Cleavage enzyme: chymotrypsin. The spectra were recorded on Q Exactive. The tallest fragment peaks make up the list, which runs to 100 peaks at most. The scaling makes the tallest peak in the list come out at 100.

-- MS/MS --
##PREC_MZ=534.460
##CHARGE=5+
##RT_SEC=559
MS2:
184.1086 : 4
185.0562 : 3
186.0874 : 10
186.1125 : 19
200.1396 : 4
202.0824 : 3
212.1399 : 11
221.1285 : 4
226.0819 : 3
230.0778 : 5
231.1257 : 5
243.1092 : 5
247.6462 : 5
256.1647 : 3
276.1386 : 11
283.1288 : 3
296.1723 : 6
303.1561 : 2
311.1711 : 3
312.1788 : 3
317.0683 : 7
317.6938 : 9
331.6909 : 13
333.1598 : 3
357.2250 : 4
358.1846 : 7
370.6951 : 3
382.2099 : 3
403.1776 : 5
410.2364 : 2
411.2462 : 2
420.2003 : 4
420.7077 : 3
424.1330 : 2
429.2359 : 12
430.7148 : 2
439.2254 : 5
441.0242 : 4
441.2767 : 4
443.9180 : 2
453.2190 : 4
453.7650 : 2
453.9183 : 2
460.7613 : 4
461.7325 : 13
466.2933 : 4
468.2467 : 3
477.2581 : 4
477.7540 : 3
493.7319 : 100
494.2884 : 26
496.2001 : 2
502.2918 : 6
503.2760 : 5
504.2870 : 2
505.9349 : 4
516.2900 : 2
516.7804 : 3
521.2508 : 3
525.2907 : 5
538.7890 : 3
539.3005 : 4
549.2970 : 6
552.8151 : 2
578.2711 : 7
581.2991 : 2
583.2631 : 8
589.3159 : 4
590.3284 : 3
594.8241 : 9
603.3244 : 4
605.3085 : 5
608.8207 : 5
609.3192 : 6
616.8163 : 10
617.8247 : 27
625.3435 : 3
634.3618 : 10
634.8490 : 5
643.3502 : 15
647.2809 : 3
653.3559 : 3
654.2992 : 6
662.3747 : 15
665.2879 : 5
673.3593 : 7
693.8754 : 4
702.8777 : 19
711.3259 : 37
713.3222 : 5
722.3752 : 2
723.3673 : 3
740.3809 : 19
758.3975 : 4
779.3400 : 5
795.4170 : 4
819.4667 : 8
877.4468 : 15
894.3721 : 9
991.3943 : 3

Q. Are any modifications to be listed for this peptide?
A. Nope.

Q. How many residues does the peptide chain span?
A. The peptide has 25 residues.

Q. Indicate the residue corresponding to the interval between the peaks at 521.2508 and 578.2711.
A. The peaks are 57.0203 apart, matching glycine (G) with residue mass 57.0215.

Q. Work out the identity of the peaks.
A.
  312.1788 y2 +RH
  411.2462 y3 +V
  539.3005 y4 +Q
  653.3559 y5 +N
  740.3809 y6 +S
  370.6951 y6^2
  877.4468 y7 +H
  439.2254 y7^2
  503.2760 y8^2 +K
  538.7890 y9^2 +A
  589.3159 y10^2 +T
  617.8247 y11^2 +G
  702.8777 y13^2 +GL
  795.4170 y15^2 +GQ
  202.0824 b2 +SN
  358.1846 b3 +R
  521.2508 b4 +Y
  578.2711 b5 +G
  333.1598 b6^2 +S
  779.3400 b7 +N
  894.3721 b8 +D
  722.3752 y6-H2O
  723.3673 y6-NH3
  430.7148 y7-NH3^2
  608.8207 y11-H2O^2
  609.3192 y11-NH3^2
  693.8754 y13-H2O^2
  758.3975 y14-NH3^2
  185.0562 b2-NH3
  647.2809 b6-H2O
  991.3943 b9-NH3
  496.2001 b9-NH3^2
  243.1092 internal NAG

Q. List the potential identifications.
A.
- SNRYGSNDNAGQGLGTAKHSNQVRH 0.99

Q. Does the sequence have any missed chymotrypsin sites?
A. It contains 2, located after Y4 and L14.